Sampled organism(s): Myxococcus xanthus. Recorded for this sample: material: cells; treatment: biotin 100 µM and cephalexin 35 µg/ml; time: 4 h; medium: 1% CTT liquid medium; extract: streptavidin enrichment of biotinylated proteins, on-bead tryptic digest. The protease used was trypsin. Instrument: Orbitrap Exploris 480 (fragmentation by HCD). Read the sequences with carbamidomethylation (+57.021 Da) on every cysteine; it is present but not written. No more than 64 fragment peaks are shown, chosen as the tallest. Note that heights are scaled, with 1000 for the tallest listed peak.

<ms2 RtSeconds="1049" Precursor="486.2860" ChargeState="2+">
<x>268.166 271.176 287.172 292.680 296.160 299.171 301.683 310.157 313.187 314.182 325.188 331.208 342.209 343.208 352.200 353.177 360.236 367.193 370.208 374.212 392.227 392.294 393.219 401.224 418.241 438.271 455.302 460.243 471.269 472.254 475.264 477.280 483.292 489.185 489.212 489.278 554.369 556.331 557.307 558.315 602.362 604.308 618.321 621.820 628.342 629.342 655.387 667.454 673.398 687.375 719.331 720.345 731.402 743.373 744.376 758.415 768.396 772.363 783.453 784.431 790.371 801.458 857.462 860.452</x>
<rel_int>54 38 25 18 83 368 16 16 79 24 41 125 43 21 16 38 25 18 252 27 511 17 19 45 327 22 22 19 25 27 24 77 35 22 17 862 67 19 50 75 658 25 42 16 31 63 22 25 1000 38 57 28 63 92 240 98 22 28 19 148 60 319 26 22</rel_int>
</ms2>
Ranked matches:
#1 GLQAIASGVR | 99%
Chemical formula: C41H74N14O13 | Calculated mass: 970.5560 Da | Precursor error: +1.5 ppm | Backbone bonds with an ion: 6 of 9 | Precursor neutral mass: 970.557 Da
Annotation:
331.208  y3
418.241  y4
489.278  y5
602.362  y6
301.683  y6++
673.398  y7
801.458  y8
299.171  b3
370.208  b4
483.292  b5
314.182  y3-NH3
471.269  y5-H2O
472.254  y5-NH3
292.680  y6-H2O++
655.387  y7-H2O
783.453  y8-H2O
784.431  y8-NH3
392.227  y8-H2O++
352.200  b4-H2O
353.177  b4-NH3
271.176  a3
477.280  precursor-H2O++
313.187  internal LQA